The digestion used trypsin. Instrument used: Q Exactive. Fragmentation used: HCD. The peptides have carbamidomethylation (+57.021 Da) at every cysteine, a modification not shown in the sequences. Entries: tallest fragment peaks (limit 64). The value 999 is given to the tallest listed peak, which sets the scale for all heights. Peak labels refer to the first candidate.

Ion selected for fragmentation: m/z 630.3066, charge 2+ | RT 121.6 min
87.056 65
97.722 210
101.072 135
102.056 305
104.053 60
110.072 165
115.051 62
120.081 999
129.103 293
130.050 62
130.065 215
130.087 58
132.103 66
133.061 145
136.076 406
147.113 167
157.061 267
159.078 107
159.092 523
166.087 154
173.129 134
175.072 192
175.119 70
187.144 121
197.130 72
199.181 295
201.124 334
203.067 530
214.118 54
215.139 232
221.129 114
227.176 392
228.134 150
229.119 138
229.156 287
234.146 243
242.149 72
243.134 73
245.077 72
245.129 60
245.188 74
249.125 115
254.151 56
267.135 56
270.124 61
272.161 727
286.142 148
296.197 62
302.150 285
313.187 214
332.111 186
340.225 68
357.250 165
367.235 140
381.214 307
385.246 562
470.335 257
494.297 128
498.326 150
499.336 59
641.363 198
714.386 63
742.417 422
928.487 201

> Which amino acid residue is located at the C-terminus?
K, that is, lysine.

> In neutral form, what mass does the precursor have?
1258.599 Da, found by subtracting 1.00728 from the m/z and multiplying the difference by 2.

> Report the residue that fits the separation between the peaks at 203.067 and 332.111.
Peak-to-peak difference 129.044; matches glutamate (E), residue mass 129.043.

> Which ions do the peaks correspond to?
immonium E at 102.056, immonium F at 120.081, y1-H2O at 129.103, y1-NH3 at 130.087, y1 at 147.113, immonium W at 159.092, a2 at 175.072, b2 at 203.067, y2 at 234.146, b3 at 332.111, y3 at 381.214, y4 at 494.297, y5 at 641.363, y6 at 742.417, y7 at 928.487

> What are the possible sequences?
SDEWTFLFSK (confident)

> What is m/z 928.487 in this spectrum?
The peak at m/z 928.487 is y7: the last 7 residues (WTFLFSK), charge 1+.